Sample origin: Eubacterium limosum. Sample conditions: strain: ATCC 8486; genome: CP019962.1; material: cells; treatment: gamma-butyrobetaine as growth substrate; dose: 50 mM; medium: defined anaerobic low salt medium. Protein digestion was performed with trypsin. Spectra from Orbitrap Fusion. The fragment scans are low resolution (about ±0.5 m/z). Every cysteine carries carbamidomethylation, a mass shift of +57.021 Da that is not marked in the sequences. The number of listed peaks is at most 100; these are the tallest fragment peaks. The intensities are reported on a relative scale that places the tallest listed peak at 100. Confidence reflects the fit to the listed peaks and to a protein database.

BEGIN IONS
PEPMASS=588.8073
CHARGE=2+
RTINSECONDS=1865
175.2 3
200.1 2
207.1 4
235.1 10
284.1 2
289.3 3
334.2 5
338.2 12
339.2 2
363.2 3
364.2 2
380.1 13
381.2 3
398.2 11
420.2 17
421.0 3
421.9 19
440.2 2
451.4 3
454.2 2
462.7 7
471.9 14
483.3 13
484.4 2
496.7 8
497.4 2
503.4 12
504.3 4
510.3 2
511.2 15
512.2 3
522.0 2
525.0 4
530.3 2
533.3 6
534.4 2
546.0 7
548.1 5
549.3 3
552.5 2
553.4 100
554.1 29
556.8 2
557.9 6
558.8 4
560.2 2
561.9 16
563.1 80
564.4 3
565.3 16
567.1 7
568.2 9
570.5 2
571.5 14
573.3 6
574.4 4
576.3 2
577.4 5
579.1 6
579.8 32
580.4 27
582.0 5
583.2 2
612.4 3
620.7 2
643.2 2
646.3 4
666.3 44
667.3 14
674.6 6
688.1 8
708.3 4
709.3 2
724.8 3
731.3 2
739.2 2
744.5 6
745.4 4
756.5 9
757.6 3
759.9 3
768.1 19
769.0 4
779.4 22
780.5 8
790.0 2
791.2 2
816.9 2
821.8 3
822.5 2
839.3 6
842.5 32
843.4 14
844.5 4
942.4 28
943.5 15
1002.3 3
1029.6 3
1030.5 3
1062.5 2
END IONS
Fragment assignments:
  175.2 y1
  207.1 a2
  235.1 b2
  338.2 y2
  380.1 b3-H2O
  381.2 b3-H2O M+1
  398.2 b3
  451.4 y3
  471.9 y7^2
  483.3 a4
  511.2 b4
  512.2 b4 M+1
  565.3 y4
  579.8 p-H2O^2
  612.4 b5
  666.3 y5
  667.3 y5 M+1
  708.3 b6-H2O
  779.4 y6
  780.5 y6 M+1
  839.3 b7
  942.4 y7
  943.5 y7 M+1
  1029.6 y8
Ranking:
1. FSYLTNIYR, probability 99%
Modifications: none | Precursor mass error: +2.2 ppm | Share of listed intensity explained: 33% | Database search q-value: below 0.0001 | Species: Eubacterium limosum | Measured neutral mass: 1175.600 Da | Order taken from the database: none